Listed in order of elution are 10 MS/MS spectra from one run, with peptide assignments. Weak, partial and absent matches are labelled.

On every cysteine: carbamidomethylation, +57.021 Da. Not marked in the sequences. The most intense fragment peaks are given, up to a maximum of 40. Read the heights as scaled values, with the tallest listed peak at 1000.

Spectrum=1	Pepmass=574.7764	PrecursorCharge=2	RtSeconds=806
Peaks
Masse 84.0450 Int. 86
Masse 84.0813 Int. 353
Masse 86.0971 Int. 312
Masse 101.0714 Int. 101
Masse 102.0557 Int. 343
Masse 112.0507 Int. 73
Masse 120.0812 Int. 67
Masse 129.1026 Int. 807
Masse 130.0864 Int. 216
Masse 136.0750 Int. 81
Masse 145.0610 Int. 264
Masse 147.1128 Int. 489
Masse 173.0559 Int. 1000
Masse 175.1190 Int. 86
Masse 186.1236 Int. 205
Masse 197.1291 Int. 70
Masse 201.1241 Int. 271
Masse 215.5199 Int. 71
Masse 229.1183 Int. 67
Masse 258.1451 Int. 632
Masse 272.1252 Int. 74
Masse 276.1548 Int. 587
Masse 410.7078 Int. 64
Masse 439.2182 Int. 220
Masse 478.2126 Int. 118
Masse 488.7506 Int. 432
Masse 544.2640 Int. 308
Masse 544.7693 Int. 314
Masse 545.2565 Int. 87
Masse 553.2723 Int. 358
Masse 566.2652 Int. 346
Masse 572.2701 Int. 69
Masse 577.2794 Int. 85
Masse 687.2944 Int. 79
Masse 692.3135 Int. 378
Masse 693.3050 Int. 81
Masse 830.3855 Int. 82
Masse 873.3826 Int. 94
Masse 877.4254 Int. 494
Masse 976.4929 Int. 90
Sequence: (carb)-EVGKDVSDEK
Confidence: 0.99
Runners-up: nothing close
Cleavages seen: 8 of 9
Annotation: 147.1128 = y1; 276.1548 = y2; 478.2126 = y4; 577.2794 = y5; 692.3135 = y6; 410.7078 = y7(2+); 877.4254 = y8; 439.2182 = y8(2+); 976.4929 = y9; 488.7506 = y9(2+); 173.0559 = b1; 272.1252 = b2; 572.2701 = b5; 873.3826 = b8; 129.1026 = y1-H2O; 130.0864 = y1-NH3; 258.1451 = y2-H2O; 145.0610 = a1; 566.2652 = p-NH3(2+); 186.1236 = GK internal; 84.0450 = immonium E-H2O; 84.0813 = immonium K-NH3; 102.0557 = immonium E

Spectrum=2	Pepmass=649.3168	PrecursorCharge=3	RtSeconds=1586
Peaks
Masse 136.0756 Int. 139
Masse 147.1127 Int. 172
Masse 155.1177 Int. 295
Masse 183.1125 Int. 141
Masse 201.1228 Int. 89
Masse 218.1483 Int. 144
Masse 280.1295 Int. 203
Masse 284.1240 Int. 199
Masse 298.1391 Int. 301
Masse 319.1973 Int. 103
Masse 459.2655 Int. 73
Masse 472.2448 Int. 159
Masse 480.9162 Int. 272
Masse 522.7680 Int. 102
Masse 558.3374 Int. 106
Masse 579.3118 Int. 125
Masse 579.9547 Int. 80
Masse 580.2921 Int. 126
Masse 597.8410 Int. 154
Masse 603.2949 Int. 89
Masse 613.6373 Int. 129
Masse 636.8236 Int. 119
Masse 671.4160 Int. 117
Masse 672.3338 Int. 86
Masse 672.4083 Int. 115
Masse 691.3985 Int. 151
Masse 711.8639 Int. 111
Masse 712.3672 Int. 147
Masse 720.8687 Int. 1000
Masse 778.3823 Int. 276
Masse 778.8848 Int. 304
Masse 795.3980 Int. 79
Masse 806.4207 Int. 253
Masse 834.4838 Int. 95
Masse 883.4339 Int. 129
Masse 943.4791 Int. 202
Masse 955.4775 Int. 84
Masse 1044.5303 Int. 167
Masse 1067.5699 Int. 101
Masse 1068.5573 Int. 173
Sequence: (carb)-M(ox)SLDPADLTHDTTGLTAK
Confidence: 0.90
Runners-up: nothing close
Cleavages seen: 11 of 17
Annotation: 147.1127 = y1; 218.1483 = y2; 319.1973 = y3; 691.3985 = y7; 806.4207 = y8; 943.4791 = y9; 472.2448 = y9(2+); 1044.5303 = y10; 522.7680 = y10(2+); 579.3118 = y11(2+); 636.8236 = y12(2+); 720.8687 = y14(2+); 778.3823 = y15(2+); 201.1228 = y2-NH3; 711.8639 = y14-H2O(2+); 284.1240 = DPA internal; 712.3672 = y14-H2O(2+) 13C; 778.8848 = y15(2+) 13C

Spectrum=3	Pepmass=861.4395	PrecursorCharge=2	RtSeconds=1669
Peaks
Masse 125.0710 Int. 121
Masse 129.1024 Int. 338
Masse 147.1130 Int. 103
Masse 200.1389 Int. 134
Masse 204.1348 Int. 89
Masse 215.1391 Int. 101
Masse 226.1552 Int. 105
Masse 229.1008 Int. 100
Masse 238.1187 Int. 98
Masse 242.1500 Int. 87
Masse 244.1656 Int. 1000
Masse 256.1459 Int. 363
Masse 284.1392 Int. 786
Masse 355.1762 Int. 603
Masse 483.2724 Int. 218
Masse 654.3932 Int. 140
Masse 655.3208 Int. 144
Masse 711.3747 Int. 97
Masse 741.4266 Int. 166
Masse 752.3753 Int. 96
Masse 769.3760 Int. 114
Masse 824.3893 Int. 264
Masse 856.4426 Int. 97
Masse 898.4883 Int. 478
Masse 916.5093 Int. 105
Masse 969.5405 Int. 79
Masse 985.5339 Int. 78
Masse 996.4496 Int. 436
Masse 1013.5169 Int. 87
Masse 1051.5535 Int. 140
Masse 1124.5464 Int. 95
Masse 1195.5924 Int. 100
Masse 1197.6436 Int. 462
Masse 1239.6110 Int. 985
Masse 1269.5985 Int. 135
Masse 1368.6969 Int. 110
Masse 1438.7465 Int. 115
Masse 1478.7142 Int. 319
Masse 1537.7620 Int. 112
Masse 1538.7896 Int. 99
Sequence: PWAKPEDPSLLEDPK
Confidence: 0.99
Runners-up: nothing close
Cleavages seen: 7 of 14
Annotation: 147.1130 = y1; 244.1656 = y2; 898.4883 = y8; 1013.5169 = y9; 1239.6110 = y11; 1438.7465 = y13; 284.1392 = b2; 355.1762 = b3; 483.2724 = b4; 824.3893 = b7; 1478.7142 = b13; 129.1024 = y1-H2O; 226.1552 = y2-H2O; 1124.5464 = y10-H2O; 256.1459 = a2; 200.1389 = AK internal

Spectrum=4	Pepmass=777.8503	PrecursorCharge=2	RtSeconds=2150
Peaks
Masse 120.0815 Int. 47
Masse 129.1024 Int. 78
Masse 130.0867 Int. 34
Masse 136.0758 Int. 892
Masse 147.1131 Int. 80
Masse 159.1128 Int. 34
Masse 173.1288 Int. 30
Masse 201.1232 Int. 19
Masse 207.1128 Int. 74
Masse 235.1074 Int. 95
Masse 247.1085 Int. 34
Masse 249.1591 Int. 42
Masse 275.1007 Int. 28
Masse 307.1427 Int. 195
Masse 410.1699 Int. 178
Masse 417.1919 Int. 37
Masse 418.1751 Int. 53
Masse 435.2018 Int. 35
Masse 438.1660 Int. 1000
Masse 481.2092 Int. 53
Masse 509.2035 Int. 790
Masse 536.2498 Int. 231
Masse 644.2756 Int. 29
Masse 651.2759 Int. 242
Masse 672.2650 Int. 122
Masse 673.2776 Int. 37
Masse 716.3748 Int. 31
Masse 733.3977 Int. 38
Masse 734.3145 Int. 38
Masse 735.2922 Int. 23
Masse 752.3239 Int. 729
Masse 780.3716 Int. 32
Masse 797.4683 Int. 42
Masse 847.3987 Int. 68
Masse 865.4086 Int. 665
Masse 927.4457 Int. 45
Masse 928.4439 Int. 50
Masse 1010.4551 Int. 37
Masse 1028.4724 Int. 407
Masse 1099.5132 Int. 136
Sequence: QYYAYLTDTQCK as its M+1 isotope
Confidence: 0.75
Runners-up: Q(deam)YYAYLTDTQCK, probability 0.15
Annotation (first sequence): 147.1131 = y1; 307.1427 = y2; 435.2018 = y3; 536.2498 = y4; 651.2759 = y5; 752.3239 = y6; 865.4086 = y7; 1028.4724 = y8; 1099.5132 = y9; 129.1024 = y1-H2O; 130.0867 = y1-NH3; 417.1919 = y3-H2O; 418.1751 = y3-NH3; 734.3145 = y6-H2O; 735.2922 = y6-NH3; 847.3987 = y7-H2O; 1010.4551 = y8-H2O; 275.1007 = b2-NH3; 438.1660 = b3-NH3; 509.2035 = b4-NH3; 672.2650 = b5-NH3; 207.1128 = YA-CO internal; 235.1074 = YA internal; 136.0758 = immonium Y

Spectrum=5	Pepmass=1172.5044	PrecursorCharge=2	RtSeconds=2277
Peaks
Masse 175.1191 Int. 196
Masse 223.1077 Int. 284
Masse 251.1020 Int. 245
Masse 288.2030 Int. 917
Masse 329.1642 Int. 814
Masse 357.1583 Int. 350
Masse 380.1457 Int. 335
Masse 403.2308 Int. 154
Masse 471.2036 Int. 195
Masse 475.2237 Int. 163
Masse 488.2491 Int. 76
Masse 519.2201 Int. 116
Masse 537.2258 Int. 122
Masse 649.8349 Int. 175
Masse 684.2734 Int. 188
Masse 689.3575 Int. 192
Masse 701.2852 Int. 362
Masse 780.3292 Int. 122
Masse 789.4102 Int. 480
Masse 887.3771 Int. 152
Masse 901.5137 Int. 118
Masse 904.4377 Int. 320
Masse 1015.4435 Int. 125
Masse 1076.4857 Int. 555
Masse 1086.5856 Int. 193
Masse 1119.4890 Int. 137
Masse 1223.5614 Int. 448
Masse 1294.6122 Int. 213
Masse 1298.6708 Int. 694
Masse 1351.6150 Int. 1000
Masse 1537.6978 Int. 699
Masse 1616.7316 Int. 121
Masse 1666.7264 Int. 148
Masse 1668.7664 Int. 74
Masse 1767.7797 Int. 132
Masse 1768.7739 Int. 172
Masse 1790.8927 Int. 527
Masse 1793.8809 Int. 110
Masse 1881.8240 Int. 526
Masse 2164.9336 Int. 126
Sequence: (ac)-M(ox)CINTEWGAFGDDGSLEDIR
Confidence: 0.90
Runners-up: nothing close
Cleavages seen: 12 of 19
Annotation: 175.1191 = y1; 288.2030 = y2; 403.2308 = y3; 789.4102 = y7; 904.4377 = y8; 1076.4857 = y10; 1223.5614 = y11; 1351.6150 = y13; 1537.6978 = y14; 1666.7264 = y15; 1767.7797 = y16; 1881.8240 = y17; 1768.7739 = y16 13C

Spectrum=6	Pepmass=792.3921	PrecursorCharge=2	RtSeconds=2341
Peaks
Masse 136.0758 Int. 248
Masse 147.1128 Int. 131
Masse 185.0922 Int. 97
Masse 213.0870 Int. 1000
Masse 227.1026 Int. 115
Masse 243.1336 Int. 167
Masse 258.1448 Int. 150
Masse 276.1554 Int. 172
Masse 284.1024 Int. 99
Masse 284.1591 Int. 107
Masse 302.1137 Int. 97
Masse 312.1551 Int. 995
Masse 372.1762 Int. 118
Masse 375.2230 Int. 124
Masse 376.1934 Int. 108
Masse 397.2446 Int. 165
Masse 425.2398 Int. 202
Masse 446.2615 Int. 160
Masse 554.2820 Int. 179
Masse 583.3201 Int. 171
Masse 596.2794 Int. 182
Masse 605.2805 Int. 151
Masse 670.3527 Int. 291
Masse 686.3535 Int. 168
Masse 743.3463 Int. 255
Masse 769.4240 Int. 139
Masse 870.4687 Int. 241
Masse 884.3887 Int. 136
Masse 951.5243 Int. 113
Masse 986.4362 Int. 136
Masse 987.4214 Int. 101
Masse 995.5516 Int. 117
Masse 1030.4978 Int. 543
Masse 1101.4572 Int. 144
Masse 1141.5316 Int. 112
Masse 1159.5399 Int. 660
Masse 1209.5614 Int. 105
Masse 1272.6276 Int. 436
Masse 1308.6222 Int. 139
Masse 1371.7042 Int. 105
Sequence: PDVLECTVSHAVEK
Confidence: 0.99
Runners-up: nothing close
Cleavages seen: 12 of 13
Annotation: 147.1128 = y1; 276.1554 = y2; 375.2230 = y3; 446.2615 = y4; 583.3201 = y5; 670.3527 = y6; 769.4240 = y7; 870.4687 = y8; 1030.4978 = y9; 1159.5399 = y10; 1272.6276 = y11; 1371.7042 = y12; 686.3535 = y12(2+); 213.0870 = b2; 312.1551 = b3; 425.2398 = b4; 554.2820 = b5; 1209.5614 = b11; 605.2805 = b11(2+); 1308.6222 = b12; 258.1448 = y2-H2O; 1141.5316 = y10-H2O; 596.2794 = b11-H2O(2+); 185.0922 = a2; 284.1591 = a3; 397.2446 = a4; 243.1336 = LE internal

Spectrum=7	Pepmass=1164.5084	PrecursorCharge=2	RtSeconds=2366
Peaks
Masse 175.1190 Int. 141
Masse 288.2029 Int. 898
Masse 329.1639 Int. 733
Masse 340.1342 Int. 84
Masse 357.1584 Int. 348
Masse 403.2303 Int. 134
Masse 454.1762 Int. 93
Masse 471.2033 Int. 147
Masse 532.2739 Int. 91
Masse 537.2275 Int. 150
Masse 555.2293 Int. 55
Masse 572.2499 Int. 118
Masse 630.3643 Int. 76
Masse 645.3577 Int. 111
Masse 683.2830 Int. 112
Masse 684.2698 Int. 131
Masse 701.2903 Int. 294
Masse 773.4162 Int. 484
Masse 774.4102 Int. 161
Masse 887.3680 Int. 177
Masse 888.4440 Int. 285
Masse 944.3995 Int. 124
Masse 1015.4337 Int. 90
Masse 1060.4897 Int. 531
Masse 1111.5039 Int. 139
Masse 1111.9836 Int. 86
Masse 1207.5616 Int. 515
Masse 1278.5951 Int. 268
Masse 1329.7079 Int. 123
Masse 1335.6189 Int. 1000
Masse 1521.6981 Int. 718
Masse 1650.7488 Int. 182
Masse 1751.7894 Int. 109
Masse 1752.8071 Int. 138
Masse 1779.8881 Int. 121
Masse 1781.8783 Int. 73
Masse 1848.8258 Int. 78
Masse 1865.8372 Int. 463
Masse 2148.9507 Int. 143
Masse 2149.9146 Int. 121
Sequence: (ac)-M(ox)CINTEWGAFGDDGALEDIR
Confidence: 0.90
Runners-up: nothing close
Cleavages seen: 15 of 19
Annotation: 175.1190 = y1; 288.2029 = y2; 403.2303 = y3; 532.2739 = y4; 645.3577 = y5; 773.4162 = y7; 888.4440 = y8; 1060.4897 = y10; 1207.5616 = y11; 1278.5951 = y12; 1335.6189 = y13; 1521.6981 = y14; 1650.7488 = y15; 1751.7894 = y16; 1865.8372 = y17; 1752.8071 = y16 13C

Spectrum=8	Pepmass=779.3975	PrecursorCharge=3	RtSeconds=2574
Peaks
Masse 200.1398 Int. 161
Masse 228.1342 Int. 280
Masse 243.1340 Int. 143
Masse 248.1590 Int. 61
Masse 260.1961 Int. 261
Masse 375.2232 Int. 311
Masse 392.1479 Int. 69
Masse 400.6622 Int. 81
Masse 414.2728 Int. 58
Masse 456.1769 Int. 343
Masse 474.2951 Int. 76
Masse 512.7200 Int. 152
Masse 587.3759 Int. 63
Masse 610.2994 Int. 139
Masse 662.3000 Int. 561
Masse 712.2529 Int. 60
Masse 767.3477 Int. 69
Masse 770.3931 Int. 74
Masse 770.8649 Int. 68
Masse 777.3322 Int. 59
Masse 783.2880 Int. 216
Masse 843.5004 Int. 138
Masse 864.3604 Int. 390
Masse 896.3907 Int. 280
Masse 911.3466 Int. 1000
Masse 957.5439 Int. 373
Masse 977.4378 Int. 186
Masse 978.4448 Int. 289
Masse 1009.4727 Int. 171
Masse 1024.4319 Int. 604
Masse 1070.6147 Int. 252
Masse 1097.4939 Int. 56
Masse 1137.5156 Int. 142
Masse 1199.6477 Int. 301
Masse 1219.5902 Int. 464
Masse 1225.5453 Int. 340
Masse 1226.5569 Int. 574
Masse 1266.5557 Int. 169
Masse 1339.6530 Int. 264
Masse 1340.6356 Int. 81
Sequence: N(deam)GGHETDAQILELNQQLVDLK
Confidence: 0.99
Runners-up: nothing close
Cleavages seen: 12 of 20
Annotation: 260.1961 = y2; 375.2232 = y3; 474.2951 = y4; 587.3759 = y5; 843.5004 = y7; 957.5439 = y8; 1070.6147 = y9; 712.2529 = b7; 783.2880 = b8; 392.1479 = b8(2+); 911.3466 = b9; 456.1769 = b9(2+); 1024.4319 = b10; 512.7200 = b10(2+); 1137.5156 = b11; 1266.5557 = b12; 200.1398 = LN-CO internal; 228.1342 = LN internal; 243.1340 = LE internal

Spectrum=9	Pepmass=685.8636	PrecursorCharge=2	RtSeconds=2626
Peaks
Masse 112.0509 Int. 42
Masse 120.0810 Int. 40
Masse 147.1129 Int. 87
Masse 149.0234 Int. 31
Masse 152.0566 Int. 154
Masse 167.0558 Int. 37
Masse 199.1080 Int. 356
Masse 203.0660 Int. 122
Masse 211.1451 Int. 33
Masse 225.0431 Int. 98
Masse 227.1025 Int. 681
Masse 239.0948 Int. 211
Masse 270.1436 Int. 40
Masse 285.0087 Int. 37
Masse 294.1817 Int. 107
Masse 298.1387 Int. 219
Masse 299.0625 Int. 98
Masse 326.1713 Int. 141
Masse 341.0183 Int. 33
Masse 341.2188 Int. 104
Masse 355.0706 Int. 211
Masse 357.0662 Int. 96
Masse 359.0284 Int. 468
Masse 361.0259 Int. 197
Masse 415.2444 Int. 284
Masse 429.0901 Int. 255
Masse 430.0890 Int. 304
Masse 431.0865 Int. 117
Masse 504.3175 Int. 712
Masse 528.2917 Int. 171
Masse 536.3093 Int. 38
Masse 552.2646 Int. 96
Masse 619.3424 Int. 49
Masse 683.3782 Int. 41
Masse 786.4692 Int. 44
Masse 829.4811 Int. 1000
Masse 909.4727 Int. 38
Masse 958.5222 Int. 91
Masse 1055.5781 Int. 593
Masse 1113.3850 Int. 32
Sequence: N(deam)SIPEPIDPLFK
Confidence: 0.99
Runners-up: nothing close
Cleavages seen: 8 of 11
Annotation: 147.1129 = y1; 294.1817 = y2; 504.3175 = y4; 619.3424 = y5; 829.4811 = y7; 415.2444 = y7(2+); 958.5222 = y8; 1055.5781 = y9; 528.2917 = y9(2+); 203.0660 = b2; 298.1387 = b3-H2O; 199.1080 = PE-CO internal; 211.1451 = IP internal; 227.1025 = PE internal; 326.1713 = PID internal; 536.3093 = PIDPL internal; 552.2646 = PEPID internal; 683.3782 = PIDPLF internal; 120.0810 = immonium F

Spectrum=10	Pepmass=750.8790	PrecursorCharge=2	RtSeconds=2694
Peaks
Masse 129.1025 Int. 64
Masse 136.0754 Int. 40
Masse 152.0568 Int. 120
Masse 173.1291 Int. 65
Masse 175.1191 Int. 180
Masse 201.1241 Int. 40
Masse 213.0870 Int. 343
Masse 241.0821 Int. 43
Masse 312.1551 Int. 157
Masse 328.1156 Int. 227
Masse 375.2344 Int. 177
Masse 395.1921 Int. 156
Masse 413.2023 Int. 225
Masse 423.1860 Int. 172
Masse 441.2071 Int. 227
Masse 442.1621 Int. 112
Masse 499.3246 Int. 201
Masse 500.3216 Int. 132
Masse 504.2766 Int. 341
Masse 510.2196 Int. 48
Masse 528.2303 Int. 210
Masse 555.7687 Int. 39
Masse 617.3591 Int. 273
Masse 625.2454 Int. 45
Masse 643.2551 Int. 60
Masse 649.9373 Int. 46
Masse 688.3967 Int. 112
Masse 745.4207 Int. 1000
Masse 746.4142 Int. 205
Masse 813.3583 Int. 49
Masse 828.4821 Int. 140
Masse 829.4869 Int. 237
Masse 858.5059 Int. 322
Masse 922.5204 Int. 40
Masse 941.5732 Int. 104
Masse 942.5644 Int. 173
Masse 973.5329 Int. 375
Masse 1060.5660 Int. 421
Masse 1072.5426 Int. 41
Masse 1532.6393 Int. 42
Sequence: (pyro)-QESLSDLGAIESLR
Confidence: 0.99
Runners-up: nothing close
Cleavages seen: 11 of 13
Annotation: 175.1191 = y1; 375.2344 = y3; 504.2766 = y4; 617.3591 = y5; 688.3967 = y6; 745.4207 = y7; 858.5059 = y8; 973.5329 = y9; 1060.5660 = y10; 241.0821 = b2; 328.1156 = b3; 528.2303 = b5; 643.2551 = b6; 813.3583 = b8; 423.1860 = b4-H2O; 510.2196 = b5-H2O; 625.2454 = b6-H2O; 213.0870 = a2; 173.1291 = SL-CO internal; 201.1241 = SL internal

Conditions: The material is from Homo sapiens. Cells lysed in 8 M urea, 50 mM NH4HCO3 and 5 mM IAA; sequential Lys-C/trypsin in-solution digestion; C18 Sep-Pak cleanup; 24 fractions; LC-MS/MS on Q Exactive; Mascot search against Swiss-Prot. Fragment ions were generated by HCD.